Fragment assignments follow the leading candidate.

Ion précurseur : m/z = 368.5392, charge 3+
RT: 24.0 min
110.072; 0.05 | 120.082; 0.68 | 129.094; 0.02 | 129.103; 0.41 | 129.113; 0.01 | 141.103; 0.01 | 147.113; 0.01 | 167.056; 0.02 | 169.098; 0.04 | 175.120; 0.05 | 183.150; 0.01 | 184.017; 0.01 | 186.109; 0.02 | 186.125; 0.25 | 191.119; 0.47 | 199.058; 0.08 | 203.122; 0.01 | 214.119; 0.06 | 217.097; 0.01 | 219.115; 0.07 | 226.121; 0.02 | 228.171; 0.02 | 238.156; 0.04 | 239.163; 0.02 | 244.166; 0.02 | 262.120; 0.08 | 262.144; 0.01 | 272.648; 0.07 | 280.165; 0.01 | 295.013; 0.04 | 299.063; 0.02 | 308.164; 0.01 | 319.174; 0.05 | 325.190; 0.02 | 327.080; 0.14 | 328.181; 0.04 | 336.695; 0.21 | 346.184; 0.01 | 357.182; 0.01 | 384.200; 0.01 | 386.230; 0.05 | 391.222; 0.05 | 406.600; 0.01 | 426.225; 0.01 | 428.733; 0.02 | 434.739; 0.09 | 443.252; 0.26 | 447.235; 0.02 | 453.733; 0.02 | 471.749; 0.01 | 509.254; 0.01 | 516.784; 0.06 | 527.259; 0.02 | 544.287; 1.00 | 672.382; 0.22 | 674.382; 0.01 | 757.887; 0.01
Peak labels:
  120.082 Imm-F
  129.113 Imm-R
  175.120 y1
  186.125 int NV-CO
  191.119 a2
  214.119 int NV
  219.115 b2
  226.121 int PQ
  228.171 int VK
  262.120 int FN
  272.648 y5 2+
  319.174 y3
  328.181 y6-NH3 2+
  336.695 y6 2+
  386.230 y7 2+
  434.739 y8-NH3 2+
  443.252 y8 2+
  447.235 y4
  516.784 y9 2+
  527.259 y5-NH3
  544.287 y5
  672.382 y6
Putative peptide: AFNVKPQGSR
Certainty: 0.99
Other candidates: none
Formula: C48H78N16O14
Mass error: +6.7 ppm
Backbone bonds with an ion: 8 of 9
Species: Homo sapiens
Measured neutral mass: 1102.596 Da

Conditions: The sample was obtained from Homo sapiens. These are HCD spectra.